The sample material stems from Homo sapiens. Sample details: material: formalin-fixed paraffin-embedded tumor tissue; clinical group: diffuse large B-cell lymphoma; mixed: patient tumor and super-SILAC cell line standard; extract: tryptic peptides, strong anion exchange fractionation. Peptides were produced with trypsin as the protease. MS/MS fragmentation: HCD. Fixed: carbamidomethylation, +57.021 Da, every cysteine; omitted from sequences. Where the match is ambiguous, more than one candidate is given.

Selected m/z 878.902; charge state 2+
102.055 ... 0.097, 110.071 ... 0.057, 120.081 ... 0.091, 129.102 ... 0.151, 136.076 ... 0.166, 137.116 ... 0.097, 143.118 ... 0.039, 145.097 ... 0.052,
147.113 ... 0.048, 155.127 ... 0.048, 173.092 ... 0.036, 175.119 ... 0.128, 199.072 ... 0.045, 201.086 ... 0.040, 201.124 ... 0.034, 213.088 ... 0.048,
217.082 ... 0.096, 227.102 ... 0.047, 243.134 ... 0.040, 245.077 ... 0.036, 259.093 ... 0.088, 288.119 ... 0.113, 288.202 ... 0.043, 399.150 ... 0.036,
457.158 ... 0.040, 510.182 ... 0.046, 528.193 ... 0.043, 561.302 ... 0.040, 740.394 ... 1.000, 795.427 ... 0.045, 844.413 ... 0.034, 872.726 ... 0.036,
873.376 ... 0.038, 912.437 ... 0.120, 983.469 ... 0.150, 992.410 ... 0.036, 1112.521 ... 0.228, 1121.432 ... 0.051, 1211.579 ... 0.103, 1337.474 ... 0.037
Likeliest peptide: EESEAVEAGDPPEELR
Reliability: 99%
Theoretical neutral mass: 1755.7799 Da
Bond coverage: 8 of 15
Species: Homo sapiens
Stretches of unproven order: S3-A5, G9-D10, P11-E14
Fragment ions: 102.055 = a1+, 173.092 = int(EA-CO), 175.119 = y1+, 199.072 = int(ES-H2O), 201.086 = int(EA), 213.088 = int(DP), 217.082 = int(ES), 227.102 = int(PE), 243.134 = int(EL), 259.093 = b2+, 288.119 = int(SEA), 288.202 = y2+, 457.158 = b4-H2O+, 528.193 = b5-H2O+, 740.394 = y6+, 912.437 = y8+, 983.469 = y9+, 1112.521 = y10+, 1211.579 = y11+